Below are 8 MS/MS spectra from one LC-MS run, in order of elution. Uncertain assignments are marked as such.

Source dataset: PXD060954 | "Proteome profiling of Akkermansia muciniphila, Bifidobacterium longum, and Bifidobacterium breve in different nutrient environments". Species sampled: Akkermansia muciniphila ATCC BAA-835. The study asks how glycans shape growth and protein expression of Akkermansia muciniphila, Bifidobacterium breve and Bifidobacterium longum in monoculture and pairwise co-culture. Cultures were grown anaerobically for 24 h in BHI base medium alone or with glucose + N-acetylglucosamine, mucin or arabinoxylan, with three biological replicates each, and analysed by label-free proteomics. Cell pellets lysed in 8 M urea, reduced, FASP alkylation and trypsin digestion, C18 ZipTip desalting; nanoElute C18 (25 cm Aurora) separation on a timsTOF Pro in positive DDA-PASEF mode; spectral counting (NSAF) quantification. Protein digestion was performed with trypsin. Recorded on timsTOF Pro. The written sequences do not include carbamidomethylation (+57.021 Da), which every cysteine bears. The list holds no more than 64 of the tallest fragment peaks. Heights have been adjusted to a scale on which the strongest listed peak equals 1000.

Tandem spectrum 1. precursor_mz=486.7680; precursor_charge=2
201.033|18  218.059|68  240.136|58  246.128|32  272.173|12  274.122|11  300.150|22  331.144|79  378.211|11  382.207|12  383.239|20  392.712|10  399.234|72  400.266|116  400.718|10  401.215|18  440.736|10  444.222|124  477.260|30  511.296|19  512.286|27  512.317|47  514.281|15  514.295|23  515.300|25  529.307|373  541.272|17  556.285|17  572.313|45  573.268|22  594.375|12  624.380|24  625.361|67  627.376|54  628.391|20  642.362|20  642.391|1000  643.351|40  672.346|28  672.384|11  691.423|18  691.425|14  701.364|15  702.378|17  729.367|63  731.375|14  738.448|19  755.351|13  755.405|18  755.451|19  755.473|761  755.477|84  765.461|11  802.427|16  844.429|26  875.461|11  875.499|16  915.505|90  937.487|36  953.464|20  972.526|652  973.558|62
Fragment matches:
400.266  y3
529.307  y4
642.391  y5
755.477  y6
915.505  y7
218.059  b2
331.144  b3
444.222  b4
573.268  b5
729.367  b6
383.239  y3-NH3
511.296  y4-H2O
512.286  y4-NH3
624.380  y5-H2O
625.361  y5-NH3
738.448  y6-NH3
972.526  prec
246.128  CI-CO internal
274.122  CI internal
399.234  LER internal
512.317  ILER internal
Possible peptides:
1. GCILERPK, probability 99%
Chemical formula: C41H73N13O12S
Monoisotopic mass: 971.5222 Da
Intensity explained: 65%

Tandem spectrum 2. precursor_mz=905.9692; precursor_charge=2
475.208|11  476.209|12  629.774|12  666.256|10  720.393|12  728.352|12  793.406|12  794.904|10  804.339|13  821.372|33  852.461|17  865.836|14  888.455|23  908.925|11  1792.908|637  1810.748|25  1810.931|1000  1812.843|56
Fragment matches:
793.406  y15^2
821.372  b8
720.393  y13-H2O^2
804.339  b8-NH3
1810.931  prec
Possible peptides:
1. QPAGHCGIVGLKPTYGR, probability 60%

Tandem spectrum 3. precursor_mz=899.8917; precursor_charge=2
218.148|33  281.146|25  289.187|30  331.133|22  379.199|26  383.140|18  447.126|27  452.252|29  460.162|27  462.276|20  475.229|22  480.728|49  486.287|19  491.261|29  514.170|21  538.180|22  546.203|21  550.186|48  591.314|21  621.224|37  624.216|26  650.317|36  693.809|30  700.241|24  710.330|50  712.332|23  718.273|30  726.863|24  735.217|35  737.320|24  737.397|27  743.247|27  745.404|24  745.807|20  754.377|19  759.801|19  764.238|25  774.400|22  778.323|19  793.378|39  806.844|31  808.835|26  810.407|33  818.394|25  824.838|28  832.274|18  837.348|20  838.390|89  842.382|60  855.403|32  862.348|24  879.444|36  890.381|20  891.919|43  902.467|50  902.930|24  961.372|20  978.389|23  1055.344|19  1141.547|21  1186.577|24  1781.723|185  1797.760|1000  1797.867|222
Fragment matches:
218.148  y2
289.187  y3
452.252  y4
710.330  y6
838.390  y7
842.382  y15^2
961.372  b9
743.247  b7-H2O
Possible peptides:
1. DPDNDGFTVQEEYAAK, probability 90%
Chemical formula: C77H111N19O31
Monoisotopic mass: 1797.7693 Da
Intensity explained: 11%

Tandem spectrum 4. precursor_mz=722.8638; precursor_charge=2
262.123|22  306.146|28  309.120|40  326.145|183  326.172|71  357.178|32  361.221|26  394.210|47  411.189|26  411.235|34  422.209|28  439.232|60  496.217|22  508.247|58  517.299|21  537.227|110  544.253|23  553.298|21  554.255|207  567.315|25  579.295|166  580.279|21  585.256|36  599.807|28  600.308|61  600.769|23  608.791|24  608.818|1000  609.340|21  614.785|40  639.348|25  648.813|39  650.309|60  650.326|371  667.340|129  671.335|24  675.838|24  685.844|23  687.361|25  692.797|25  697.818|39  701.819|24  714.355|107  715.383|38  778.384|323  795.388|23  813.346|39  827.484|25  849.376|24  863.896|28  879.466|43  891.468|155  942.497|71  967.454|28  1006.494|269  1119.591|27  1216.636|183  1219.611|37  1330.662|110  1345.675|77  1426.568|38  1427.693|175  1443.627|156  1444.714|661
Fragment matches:
361.221  y3
508.247  y4
579.295  y5
650.326  y6
778.384  y7
891.468  y8
1006.494  y9
1119.591  y10
1216.636  y11
608.818  y11^2
1330.662  y12
326.145  b3
439.232  b4
554.255  b5
667.340  b6
795.388  b7
942.497  y9-CH4SO
599.807  y11-H2O^2
600.308  y11-NH3^2
309.120  b3-NH3
422.209  b4-NH3
537.227  b5-NH3
650.309  b6-NH3
411.235  a4
639.348  a6
714.355  prec-NH3^2
1444.714  prec
326.172  PID internal
357.178  DIQ internal
567.315  PIDIQ internal
Possible peptides:
1. NNPIDIQAAM[+15.9949]VSR, probability 99%
Chemical formula: C59H101N19O21S
Monoisotopic mass: 1443.7140 Da
Intensity explained: 78%

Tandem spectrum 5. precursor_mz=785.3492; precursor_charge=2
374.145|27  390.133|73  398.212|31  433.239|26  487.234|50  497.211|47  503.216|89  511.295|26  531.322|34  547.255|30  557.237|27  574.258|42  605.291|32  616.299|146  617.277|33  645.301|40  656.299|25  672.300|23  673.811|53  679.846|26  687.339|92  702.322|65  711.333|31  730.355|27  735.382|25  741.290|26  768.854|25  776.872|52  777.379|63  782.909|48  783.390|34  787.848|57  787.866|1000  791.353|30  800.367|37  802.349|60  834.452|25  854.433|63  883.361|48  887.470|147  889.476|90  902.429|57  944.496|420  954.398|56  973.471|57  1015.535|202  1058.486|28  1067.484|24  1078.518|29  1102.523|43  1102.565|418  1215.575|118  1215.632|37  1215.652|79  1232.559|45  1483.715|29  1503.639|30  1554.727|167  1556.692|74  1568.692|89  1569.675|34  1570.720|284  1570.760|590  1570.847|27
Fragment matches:
433.239  y4
605.291  y6
883.361  y8
954.398  y9
1067.484  y10
390.133  b3
503.216  b4
616.299  b5
687.339  b6
800.367  b7-H2O
Possible peptides:
1. MEELLAMM[+15.9949]GDGTQK, probability 70%
2. MEELLAM[+15.9949]MGDGTQK, probability 15%

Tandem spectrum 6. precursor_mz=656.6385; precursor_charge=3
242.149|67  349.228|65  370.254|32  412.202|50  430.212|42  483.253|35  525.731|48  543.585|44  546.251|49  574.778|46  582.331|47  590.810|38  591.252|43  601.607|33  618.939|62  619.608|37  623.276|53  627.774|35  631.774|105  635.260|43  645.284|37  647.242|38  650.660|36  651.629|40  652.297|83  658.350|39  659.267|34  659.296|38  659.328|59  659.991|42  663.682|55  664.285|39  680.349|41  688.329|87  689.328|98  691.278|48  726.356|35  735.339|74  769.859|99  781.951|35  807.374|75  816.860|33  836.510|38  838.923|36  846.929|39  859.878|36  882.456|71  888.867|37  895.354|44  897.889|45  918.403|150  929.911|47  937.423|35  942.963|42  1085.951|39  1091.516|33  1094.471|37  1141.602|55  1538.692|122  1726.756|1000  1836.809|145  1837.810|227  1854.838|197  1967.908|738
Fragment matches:
735.339  y6
631.774  y11^2
688.329  y12^2
1538.692  y13
769.859  y13^2
1726.756  y15
1854.838  y16
242.149  b2
430.212  b4
623.276  y11-NH3^2
1836.809  y16-H2O
1837.810  y16-NH3
412.202  b4-H2O
689.328  b6-NH3
1967.908  prec
Possible peptides:
1. IQGMYLDGHFAMEQTAR, probability 90%
Chemical formula: C85H130N24O26S2
Monoisotopic mass: 1966.9030 Da
Intensity explained: 58%

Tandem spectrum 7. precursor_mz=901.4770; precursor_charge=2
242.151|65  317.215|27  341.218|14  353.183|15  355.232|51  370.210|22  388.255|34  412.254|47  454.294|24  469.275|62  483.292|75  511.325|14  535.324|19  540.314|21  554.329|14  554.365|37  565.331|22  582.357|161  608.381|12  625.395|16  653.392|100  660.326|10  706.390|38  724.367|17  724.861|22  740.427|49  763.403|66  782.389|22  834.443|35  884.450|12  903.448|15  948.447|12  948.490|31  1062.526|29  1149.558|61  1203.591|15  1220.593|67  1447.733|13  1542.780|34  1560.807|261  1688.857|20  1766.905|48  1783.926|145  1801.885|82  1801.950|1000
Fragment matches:
317.215  y3
388.255  y4
535.324  y5
706.390  y7
763.403  y8
834.443  y9
948.490  y10
1062.526  y11
1149.558  y12
1220.593  y13
660.326  y14^2
1447.733  y16
724.367  y16^2
1560.807  y17
1688.857  y18
242.151  b2
355.232  b3
412.254  b4
483.292  b5
582.357  b6
653.392  b7
740.427  b8
1542.780  b17
1203.591  y13-NH3
565.331  b6-NH3
554.365  a6
1801.950  prec
341.218  IGAV internal
370.210  QIGA internal
Possible peptides:
1. LQIGAVASNNAGGNFAGLK, probability 99%
Chemical formula: C78H128N24O25
Monoisotopic mass: 1800.9482 Da
Intensity explained: 82%

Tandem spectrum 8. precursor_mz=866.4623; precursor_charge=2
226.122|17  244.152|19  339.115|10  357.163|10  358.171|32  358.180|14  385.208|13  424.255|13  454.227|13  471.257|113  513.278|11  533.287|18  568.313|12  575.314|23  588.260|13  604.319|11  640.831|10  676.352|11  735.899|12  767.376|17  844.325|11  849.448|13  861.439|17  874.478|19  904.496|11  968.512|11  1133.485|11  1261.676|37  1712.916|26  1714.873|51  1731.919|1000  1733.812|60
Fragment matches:
533.287  y4
604.319  y5
767.376  y6
1261.676  y11
358.171  b3
471.257  b4
568.313  b5
226.122  b2-NH3
454.227  b4-NH3
1731.919  prec
Possible peptides:
1. NKDIPLNVAYAMLNR, probability 90%
Chemical formula: C76H126N22O22S
Monoisotopic mass: 1730.9138 Da
Intensity explained: 77%